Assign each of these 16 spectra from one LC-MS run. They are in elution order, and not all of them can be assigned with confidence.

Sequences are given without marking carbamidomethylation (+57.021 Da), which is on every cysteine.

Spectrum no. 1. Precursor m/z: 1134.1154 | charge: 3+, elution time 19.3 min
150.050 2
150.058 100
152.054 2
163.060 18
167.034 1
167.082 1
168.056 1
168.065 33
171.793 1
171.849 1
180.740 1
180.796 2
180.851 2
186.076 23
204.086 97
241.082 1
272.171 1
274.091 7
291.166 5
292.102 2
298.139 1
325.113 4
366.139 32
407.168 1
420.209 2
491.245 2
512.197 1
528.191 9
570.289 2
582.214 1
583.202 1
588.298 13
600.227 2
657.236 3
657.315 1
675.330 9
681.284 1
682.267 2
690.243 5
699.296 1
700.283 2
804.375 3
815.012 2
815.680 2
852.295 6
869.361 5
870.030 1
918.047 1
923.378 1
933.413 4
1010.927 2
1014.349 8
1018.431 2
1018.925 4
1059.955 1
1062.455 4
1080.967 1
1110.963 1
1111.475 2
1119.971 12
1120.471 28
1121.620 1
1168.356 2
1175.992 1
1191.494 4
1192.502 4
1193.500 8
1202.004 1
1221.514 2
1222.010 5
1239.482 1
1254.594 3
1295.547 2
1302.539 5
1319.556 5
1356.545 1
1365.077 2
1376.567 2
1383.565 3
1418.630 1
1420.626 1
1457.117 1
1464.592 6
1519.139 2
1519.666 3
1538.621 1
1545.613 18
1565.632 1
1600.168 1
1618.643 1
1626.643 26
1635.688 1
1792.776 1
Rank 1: ENGTDTVQEEEESPAEGSK, glycosylated (about 1362 Da of glycan, composition uncertain), taking the precursor as the M+2 isotope peak (confidence 90%)
Fragment assignments: y3 at 291.166; y4 at 420.209; y5 at 491.245; y6 at 588.298; y7 at 675.330; y8 at 804.375; y9 at 933.413; y10 at 1062.455; y11 at 1191.494; y12 at 1319.556; y13 at 1418.630; y14 at 1519.666; y17 at 1792.776; b14 at 1545.613; y6-18 at 570.289; y7-18 at 657.315; y12-17 at 1302.539; b6-18 at 600.227; b7-18 at 699.296; b7-17 at 700.283; oxonium HexNAc-2H2O at 168.065; oxonium HexNAc-H2O at 186.076; oxonium HexNAc at 204.086; oxonium HexHexNAc at 366.139; oxonium HexHexNAcFuc at 512.197; oxonium Hex2HexNAc at 528.191; Y0^2 at 1018.431; Y1^2 at 1119.971; Y2^2 at 1221.514; Y4^2 at 1383.565; Y5^2 at 1464.592; PAE internal at 298.139; Y0^2+i at 1018.925; Y1^2+i at 1120.471; y11+i at 1192.502; Y2^2+i at 1222.010

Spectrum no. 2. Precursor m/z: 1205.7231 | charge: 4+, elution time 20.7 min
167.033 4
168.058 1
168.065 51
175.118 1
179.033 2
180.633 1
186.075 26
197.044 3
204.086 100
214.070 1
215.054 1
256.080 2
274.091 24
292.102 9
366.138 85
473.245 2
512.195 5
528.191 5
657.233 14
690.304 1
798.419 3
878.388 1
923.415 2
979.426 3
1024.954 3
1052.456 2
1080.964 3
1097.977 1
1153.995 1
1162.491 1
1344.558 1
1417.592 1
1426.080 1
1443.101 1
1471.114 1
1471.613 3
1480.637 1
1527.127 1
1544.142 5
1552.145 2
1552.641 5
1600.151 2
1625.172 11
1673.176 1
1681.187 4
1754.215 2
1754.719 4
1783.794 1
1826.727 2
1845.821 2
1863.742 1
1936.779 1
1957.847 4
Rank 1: no peptide assigned

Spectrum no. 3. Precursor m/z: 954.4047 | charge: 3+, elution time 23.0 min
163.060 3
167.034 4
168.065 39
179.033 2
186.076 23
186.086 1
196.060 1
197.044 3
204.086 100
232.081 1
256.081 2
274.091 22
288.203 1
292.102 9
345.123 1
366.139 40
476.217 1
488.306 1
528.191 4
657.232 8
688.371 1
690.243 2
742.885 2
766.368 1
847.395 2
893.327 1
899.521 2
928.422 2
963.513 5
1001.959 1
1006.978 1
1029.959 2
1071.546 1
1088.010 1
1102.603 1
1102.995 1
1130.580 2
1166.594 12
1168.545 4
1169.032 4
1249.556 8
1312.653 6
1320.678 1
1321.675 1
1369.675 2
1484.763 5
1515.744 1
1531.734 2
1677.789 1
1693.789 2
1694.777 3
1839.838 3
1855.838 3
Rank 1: N[Glycan:HexNAc4Hex4Fuc1NeuAc1]M[Oxidation]TLLVEK (confidence 90%)
Elemental formula: C114H193N15O66S; Theoretical neutral mass: 2860.1928 Da; Order taken from the database: N1-L4, L5-V6, E7-K8
Fragment assignments: y4 at 488.306; b4 at 476.217; b6 at 688.371; b3-18 at 345.123; oxonium HexNAc-2H2O at 168.065; oxonium HexNAc-H2O at 186.076; oxonium HexNAc at 204.086; oxonium NeuAc-H2O at 274.091; oxonium NeuAc at 292.102; oxonium HexHexNAc at 366.139; oxonium Hex2HexNAc at 528.191; oxonium HexHexNAcNeuAc at 657.232; Y3^2 at 766.368; Y4^2 at 847.395; Y5^2 at 928.422; Y0 at 963.513; Y1 at 1166.594; Y1+Fuc at 1312.653; Y2 at 1369.675; Y2+Fuc at 1515.744; Y3 at 1531.734; Y4 at 1693.789; Y5 at 1855.838

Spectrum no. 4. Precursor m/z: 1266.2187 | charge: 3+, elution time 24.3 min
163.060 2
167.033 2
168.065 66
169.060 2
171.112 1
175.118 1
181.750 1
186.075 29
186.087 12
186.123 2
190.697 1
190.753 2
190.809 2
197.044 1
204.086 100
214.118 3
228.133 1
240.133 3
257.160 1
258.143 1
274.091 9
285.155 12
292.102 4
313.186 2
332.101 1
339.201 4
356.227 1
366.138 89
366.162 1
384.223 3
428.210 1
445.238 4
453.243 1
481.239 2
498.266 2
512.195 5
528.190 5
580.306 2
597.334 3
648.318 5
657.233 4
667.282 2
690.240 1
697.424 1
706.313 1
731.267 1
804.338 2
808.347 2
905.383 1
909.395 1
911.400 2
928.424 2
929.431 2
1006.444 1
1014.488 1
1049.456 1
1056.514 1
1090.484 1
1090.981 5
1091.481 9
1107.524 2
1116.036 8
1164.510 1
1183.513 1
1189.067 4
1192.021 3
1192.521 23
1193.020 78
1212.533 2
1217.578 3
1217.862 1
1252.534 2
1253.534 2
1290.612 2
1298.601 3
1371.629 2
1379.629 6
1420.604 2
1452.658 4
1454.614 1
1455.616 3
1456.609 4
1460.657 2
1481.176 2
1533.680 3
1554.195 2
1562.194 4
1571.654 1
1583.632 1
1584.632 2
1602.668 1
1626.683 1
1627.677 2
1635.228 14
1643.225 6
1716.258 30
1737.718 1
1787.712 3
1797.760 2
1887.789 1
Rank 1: VASVININPNTTHSTGSCR carrying about 1769 Da of N-glycan of unsettled composition (confidence 90%)
Fragment assignments: y1 at 175.118; y6 at 667.282; y7 at 804.338; y8 at 905.383; y9 at 1006.444; y17^2 at 929.431; b2 at 171.112; b3 at 258.143; b7 at 697.424; b3-18 at 240.133; b4-18 at 339.201; oxonium HexNAc-2H2O at 168.065; oxonium HexNAc-H2O at 186.075; oxonium HexNAc at 204.086; oxonium HexHexNAc at 366.138; oxonium HexHexNAcFuc at 512.195; oxonium Hex2HexNAc at 528.190; Y0^2 at 1014.488; Y1^2 at 1116.036; Y1+Fuc^2 at 1189.067; Y2^2 at 1217.578; Y2+Fuc^2 at 1290.612; Y3^2 at 1298.601; Y4^2 at 1379.629; Y5^2 at 1460.657; IN internal at 228.133

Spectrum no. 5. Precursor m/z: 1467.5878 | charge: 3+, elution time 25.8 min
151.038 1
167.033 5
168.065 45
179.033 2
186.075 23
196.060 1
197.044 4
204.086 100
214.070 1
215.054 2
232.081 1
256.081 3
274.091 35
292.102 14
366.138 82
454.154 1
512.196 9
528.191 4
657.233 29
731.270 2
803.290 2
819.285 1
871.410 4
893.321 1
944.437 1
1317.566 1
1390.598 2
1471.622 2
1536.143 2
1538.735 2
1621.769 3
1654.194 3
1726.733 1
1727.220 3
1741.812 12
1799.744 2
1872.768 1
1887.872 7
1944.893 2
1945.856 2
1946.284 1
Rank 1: unidentified

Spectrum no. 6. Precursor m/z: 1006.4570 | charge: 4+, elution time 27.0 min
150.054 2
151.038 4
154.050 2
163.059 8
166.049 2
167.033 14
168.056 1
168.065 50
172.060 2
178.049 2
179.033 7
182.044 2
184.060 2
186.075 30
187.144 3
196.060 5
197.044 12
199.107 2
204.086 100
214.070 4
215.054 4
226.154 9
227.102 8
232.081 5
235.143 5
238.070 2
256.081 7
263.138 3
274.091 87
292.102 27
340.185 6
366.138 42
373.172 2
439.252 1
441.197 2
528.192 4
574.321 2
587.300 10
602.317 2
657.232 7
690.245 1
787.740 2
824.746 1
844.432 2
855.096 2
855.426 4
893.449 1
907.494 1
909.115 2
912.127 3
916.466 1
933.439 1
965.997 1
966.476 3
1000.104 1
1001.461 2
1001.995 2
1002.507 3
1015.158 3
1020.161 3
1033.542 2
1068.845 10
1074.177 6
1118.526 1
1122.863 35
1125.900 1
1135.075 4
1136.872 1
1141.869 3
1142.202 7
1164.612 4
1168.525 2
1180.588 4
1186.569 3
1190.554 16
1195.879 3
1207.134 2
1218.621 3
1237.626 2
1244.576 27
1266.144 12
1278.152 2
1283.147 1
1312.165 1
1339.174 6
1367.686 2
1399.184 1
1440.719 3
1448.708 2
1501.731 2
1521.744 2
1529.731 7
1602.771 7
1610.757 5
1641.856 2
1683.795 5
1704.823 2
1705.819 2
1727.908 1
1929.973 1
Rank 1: VYPELPKPSISSN[Glycan:HexNAc3Hex4Fuc1NeuAc1]NSKPVEDK (confidence 90%)
Elemental formula: C168H272N30O82; Theoretical neutral mass: 4021.8036 Da; Order taken from the database: V1-Y2, P3-L5, P6-K7, P8-N13, N14-K16, P17-K21
Fragment assignments: y5 at 587.300; y8 at 916.466; y14 at 1501.731; y19^2 at 1033.542; b2 at 263.138; b5 at 602.317; y3-18 at 373.172; y11-18 at 1186.569; y16-17^2 at 855.426; b8-17 at 907.494; a2 at 235.143; a5 at 574.321; oxonium HexNAc-2H2O at 168.065; oxonium HexNAc-H2O at 186.075; oxonium HexNAc at 204.086; oxonium NeuAc-H2O at 274.091; oxonium NeuAc at 292.102; oxonium HexHexNAc at 366.138; oxonium Hex2HexNAc at 528.192; oxonium HexHexNAcNeuAc at 657.232; Y1^3 at 844.432; Y2^3 at 912.127; Y4^3 at 1020.161; Y5^3 at 1074.177; Y0^2 at 1164.612; Y1^2 at 1266.144; Y1+Fuc^2 at 1339.174; Y2^2 at 1367.686; Y2+Fuc^2 at 1440.719; Y3^2 at 1448.708; Y4^2 at 1529.731; Y5^2 at 1610.757; PE-28 internal at 199.107; PK internal at 226.154; PE internal at 227.102; PEL internal at 340.185; PVED internal at 441.197

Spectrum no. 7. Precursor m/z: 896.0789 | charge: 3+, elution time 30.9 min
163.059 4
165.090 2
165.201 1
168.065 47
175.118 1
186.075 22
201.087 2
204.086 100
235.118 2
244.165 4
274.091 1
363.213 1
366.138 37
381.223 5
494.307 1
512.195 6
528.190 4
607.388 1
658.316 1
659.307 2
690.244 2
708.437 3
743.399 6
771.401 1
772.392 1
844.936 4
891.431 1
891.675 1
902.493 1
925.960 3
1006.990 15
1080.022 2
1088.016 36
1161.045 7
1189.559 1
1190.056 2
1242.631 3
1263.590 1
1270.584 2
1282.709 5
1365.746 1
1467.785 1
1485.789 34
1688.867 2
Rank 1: AEFN[Glycan:HexNAc3Hex4Fuc1]ITLIHPK (confidence 90%)
Elemental formula: C114H184N18O55; Theoretical neutral mass: 2685.2154 Da; Order taken from the database: A1-E2, F3-I5, P10-K11
Fragment assignments: y2 at 244.165; y3 at 381.223; y4 at 494.307; y5 at 607.388; y6 at 708.437; b2 at 201.087; b8 at 902.493; y3-18 at 363.213; b6-18 at 658.316; b6-17 at 659.307; b7-18 at 771.401; b7-17 at 772.392; oxonium HexNAc-2H2O at 168.065; oxonium HexNAc-H2O at 186.075; oxonium HexNAc at 204.086; oxonium HexHexNAc at 366.138; oxonium HexHexNAcFuc at 512.195; oxonium Hex2HexNAc at 528.190; Y1^2 at 743.399; Y2^2 at 844.936; Y3^2 at 925.960; Y4^2 at 1006.990; Y5^2 at 1088.016; Y0 at 1282.709; Y1 at 1485.789; Y2 at 1688.867; HP internal at 235.118

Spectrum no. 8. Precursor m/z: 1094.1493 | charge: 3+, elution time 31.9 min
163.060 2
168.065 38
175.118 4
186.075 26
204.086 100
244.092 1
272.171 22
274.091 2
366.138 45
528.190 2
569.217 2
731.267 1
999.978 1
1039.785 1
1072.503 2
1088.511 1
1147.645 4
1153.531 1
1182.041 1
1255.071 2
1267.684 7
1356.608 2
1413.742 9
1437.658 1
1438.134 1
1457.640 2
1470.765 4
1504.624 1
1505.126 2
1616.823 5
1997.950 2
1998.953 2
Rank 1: no reliable match

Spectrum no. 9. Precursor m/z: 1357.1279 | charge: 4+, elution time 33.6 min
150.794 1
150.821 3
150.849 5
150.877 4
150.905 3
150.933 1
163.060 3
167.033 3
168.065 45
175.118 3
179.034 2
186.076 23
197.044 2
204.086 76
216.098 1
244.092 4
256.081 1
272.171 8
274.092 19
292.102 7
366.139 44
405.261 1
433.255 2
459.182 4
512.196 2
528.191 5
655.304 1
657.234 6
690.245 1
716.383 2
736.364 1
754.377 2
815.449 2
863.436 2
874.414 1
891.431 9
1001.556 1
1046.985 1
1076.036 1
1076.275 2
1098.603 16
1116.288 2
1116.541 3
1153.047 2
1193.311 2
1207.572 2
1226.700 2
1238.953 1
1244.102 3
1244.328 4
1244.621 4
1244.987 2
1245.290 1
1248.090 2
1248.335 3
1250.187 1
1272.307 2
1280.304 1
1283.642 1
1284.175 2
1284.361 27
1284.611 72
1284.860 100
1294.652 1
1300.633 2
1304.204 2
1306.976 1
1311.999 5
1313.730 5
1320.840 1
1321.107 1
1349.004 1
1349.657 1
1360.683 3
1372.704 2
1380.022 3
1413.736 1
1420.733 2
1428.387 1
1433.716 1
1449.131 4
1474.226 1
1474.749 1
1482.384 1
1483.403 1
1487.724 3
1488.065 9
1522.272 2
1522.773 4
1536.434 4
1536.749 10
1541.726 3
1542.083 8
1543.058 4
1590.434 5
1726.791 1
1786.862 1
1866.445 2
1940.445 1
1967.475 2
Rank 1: DQNTPVVHPPPTPGSCGHGGVVN[Glycan:HexNAc3Hex4Fuc1NeuAc1]ISKPSVVQLNWR (confidence 90%)
Elemental formula: C228H362N54O96S; Theoretical neutral mass: 5424.4825 Da; Order taken from the database: D1-Q2, N3-T4, P5-V6, P9-T12, P13-N23, S28-V29, Q31-W34
Fragment assignments: y1 at 175.118; y5 at 716.383; y6 at 815.449; y8 at 1001.556; y9 at 1098.603; y10 at 1226.700; y11 at 1313.730; y27^2 at 1420.733; b2 at 244.092; b4 at 459.182; b6 at 655.304; b7 at 754.377; b8 at 891.431; b12 at 1283.642; b23^2 at 1153.047; b7-18 at 736.364; b25-18^2 at 1244.102; a2 at 216.098; a8 at 863.436; oxonium HexNAc-2H2O at 168.065; oxonium HexNAc-H2O at 186.076; oxonium HexNAc at 204.086; oxonium NeuAc-H2O at 274.092; oxonium NeuAc at 292.102; oxonium HexHexNAc at 366.139; oxonium HexHexNAcFuc at 512.196; oxonium Hex2HexNAc at 528.191; oxonium HexHexNAcNeuAc at 657.234; Y1^3 at 1311.999; Y1+Fuc^3 at 1360.683; Y4^3 at 1487.724; Y5^3 at 1541.726; Y1^2 at 1967.475; PVVH internal at 433.255; Y4^3+i at 1488.065

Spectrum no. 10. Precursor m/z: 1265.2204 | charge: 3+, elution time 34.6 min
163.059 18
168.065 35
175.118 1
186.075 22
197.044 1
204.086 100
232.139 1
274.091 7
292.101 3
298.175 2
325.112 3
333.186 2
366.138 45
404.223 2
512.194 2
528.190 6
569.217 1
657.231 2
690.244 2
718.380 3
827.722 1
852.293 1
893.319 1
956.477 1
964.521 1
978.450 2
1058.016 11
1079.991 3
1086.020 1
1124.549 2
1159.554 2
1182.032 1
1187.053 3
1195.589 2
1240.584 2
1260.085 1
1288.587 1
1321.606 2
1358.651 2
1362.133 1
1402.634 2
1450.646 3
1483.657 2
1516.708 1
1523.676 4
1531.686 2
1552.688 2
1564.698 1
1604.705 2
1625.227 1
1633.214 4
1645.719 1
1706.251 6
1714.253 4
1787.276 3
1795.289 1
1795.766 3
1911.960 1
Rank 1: ITPNNNGTYACFVSNLATGR, glycosylated (about 1623 Da of glycan, composition uncertain), taking the precursor as the M+1 isotope peak (confidence 90%)
Fragment assignments: y1 at 175.118; y2 at 232.139; y3 at 333.186; y4 at 404.223; y7 at 718.380; y9 at 964.521; y10 at 1124.549; y11 at 1195.589; y12 at 1358.651; y14 at 1516.708; y18^2 at 978.450; oxonium HexNAc-2H2O at 168.065; oxonium HexNAc-H2O at 186.075; oxonium HexNAc at 204.086; oxonium HexHexNAc at 366.138; oxonium Hex2HexNAc at 528.190; Y1^2 at 1187.053; Y2^2 at 1288.587; Y4^2 at 1450.646; Y5^2 at 1531.686

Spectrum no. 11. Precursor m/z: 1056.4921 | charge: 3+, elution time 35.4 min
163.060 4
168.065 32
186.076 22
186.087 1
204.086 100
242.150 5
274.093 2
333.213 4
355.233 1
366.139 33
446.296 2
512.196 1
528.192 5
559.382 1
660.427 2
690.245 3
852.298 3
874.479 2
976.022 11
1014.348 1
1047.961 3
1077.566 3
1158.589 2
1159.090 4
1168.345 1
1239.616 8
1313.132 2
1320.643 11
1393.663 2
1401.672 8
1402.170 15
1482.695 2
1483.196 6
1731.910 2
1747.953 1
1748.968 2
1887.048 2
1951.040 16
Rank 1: LQLSNGNM[Oxidation]TLTLLSVK plus an N-glycan near 1419 Da; its composition is open (confidence 90%)
Fragment assignments: y3 at 333.213; y4 at 446.296; y5 at 559.382; y6 at 660.427; b2 at 242.150; b3 at 355.233; oxonium HexNAc-2H2O at 168.065; oxonium HexNAc-H2O at 186.076; oxonium HexNAc at 204.086; oxonium HexHexNAc at 366.139; oxonium Hex2HexNAc at 528.192; Y0^2 at 874.479; Y1^2 at 976.022; Y2^2 at 1077.566; Y3^2 at 1158.589; Y4^2 at 1239.616; Y5^2 at 1320.643; Y0 at 1747.953; Y1 at 1951.040; Y3^2+i at 1159.090; Y0+i at 1748.968

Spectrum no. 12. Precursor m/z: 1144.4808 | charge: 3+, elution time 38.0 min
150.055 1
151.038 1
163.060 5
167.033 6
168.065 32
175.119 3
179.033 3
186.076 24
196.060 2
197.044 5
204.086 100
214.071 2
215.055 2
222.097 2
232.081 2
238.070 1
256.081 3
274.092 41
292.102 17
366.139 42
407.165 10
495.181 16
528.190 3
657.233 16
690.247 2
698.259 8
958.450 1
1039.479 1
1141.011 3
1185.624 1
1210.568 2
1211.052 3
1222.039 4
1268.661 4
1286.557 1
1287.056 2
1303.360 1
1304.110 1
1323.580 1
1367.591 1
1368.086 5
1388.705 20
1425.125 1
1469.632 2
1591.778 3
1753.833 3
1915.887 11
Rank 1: unassigned

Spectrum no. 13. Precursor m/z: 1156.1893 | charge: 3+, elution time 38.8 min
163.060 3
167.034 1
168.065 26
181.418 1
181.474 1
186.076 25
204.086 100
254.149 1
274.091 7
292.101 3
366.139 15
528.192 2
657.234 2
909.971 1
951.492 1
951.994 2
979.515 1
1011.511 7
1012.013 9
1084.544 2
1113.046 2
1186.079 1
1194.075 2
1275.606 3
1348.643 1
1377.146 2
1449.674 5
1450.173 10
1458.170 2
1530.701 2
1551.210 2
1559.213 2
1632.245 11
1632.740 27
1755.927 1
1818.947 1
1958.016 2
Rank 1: none found

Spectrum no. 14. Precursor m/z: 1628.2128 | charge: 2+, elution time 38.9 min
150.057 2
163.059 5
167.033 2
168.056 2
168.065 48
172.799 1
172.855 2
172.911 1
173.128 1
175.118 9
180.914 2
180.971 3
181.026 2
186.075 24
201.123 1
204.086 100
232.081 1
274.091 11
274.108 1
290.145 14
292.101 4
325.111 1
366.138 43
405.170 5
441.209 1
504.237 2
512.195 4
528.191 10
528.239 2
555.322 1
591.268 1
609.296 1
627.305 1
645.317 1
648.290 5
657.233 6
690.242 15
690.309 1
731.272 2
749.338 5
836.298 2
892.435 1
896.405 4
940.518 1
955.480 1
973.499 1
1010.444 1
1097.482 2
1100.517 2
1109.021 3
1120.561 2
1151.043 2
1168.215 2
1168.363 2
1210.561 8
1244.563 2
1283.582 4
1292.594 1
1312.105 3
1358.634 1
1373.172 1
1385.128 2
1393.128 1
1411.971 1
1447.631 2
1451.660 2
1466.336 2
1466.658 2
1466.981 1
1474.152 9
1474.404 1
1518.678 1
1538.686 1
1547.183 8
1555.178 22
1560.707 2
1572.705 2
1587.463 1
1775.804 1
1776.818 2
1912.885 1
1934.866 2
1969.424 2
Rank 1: SLGSGGSVSQLFSNFTGSVDDR plus an N-glycan near 1038 Da; its composition is open (confidence 90%)
Fragment assignments: y1 at 175.118; y2 at 290.145; y3 at 405.170; y4 at 504.237; y5 at 591.268; y6 at 648.290; y7 at 749.338; y8 at 896.405; y9 at 1010.444; y10 at 1097.482; y11 at 1244.563; y14 at 1572.705; b2 at 201.123; b8 at 645.317; b11 at 973.499; b12 at 1120.561; b6-18 at 441.209; b7-18 at 528.239; b8-18 at 627.305; b11-18 at 955.480; b15-17 at 1451.660; a2 at 173.128; oxonium HexNAc-2H2O at 168.065; oxonium HexNAc-H2O at 186.075; oxonium HexNAc at 204.086; oxonium HexHexNAc at 366.138; oxonium HexHexNAcFuc at 512.195; oxonium Hex2HexNAc at 528.191; Y0^2 at 1109.021; Y1^2 at 1210.561; Y1+Fuc^2 at 1283.582; Y2^2 at 1312.105; Y2+Fuc^2 at 1385.128; Y3^2 at 1393.128; Y4^2 at 1474.152; Y5^2 at 1555.178

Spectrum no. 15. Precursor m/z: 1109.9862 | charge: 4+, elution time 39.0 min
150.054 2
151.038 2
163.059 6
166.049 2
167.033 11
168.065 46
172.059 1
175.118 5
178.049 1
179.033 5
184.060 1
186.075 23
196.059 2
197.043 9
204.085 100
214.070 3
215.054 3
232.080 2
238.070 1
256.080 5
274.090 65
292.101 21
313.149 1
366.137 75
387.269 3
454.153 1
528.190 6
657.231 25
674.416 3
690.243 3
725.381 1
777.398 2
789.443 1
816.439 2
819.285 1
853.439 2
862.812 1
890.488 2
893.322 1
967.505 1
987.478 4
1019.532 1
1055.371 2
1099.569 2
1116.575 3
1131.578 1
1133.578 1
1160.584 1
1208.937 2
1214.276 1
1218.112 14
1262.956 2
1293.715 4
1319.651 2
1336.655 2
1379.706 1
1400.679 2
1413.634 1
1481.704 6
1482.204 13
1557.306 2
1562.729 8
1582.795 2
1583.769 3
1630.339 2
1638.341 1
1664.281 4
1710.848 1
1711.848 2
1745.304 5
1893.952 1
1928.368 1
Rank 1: LDAPTNLQFVN[Glycan:HexNAc4Hex5NeuAc2]ETDSTVLVR (confidence 90%)
Elemental formula: C181H294N32O95; Theoretical neutral mass: 4435.9158 Da; Order taken from the database: L1-L7, F9-V10, S15-V17, L18-V19
Fragment assignments: y1 at 175.118; y3 at 387.269; y6 at 674.416; y7 at 789.443; y8 at 890.488; y9 at 1019.532; y10 at 1133.578; y12 at 1379.706; b7 at 725.381; b8 at 853.439; b10 at 1099.569; oxonium HexNAc-2H2O at 168.065; oxonium HexNAc-H2O at 186.075; oxonium HexNAc at 204.085; oxonium NeuAc-H2O at 274.090; oxonium NeuAc at 292.101; oxonium HexHexNAc at 366.137; oxonium Hex2HexNAc at 528.190; oxonium HexHexNAcNeuAc at 657.231; Y1^2 at 1218.112; Y2^2 at 1319.651; Y3^2 at 1400.679; Y4^2 at 1481.704; Y5^2 at 1562.729; PTN internal at 313.149; Y4^2+i at 1482.204

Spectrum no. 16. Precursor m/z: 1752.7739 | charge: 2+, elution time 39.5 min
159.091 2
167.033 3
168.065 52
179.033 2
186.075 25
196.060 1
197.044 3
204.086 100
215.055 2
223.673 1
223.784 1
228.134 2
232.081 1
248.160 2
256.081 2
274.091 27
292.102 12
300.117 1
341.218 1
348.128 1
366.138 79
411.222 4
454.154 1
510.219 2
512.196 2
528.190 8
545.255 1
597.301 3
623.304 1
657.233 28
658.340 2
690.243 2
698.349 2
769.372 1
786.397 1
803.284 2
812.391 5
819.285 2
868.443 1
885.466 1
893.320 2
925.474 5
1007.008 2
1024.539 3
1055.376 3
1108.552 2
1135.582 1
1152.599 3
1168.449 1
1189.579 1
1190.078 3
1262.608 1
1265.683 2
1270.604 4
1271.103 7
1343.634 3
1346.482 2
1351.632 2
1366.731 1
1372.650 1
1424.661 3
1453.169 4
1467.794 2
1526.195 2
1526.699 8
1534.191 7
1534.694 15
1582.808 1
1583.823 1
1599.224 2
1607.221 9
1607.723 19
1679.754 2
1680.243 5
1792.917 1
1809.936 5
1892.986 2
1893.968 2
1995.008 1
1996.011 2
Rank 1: LN[Glycan:HexNAc3Hex4Fuc1NeuAc1]DTTLQVLNTWYTK (confidence 90%)
Elemental formula: C147H234N24O73; Theoretical neutral mass: 3503.5336 Da; Order taken from the database: L1-N2, D3-T4, T14-K15
Fragment assignments: y2 at 248.160; y3 at 411.222; y4 at 597.301; y5 at 698.349; y6 at 812.391; y7 at 925.474; y8 at 1024.539; y9 at 1152.599; y10 at 1265.683; y11 at 1366.731; y13 at 1582.808; b2 at 228.134; b5 at 545.255; b6 at 658.340; b7 at 786.397; b8 at 885.466; y9-17 at 1135.582; b7-17 at 769.372; b8-17 at 868.443; oxonium HexNAc-2H2O at 168.065; oxonium HexNAc-H2O at 186.075; oxonium HexNAc at 204.086; oxonium NeuAc-H2O at 274.091; oxonium NeuAc at 292.102; oxonium HexHexNAc at 366.138; oxonium HexHexNAcFuc at 512.196; oxonium Hex2HexNAc at 528.190; oxonium HexHexNAcNeuAc at 657.233; Y1^2 at 1007.008; Y2^2 at 1108.552; Y3^2 at 1189.579; Y4^2 at 1270.604; Y5^2 at 1351.632; Y0 at 1809.936; LQV internal at 341.218; immonium W at 159.091; Y3^2+i at 1190.078; Y4^2+i at 1271.103; y13+i at 1583.823

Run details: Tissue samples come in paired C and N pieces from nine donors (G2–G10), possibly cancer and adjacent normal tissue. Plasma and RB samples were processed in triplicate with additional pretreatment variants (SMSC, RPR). Digestion protease: trypsin. Fragmentation mode: HCD.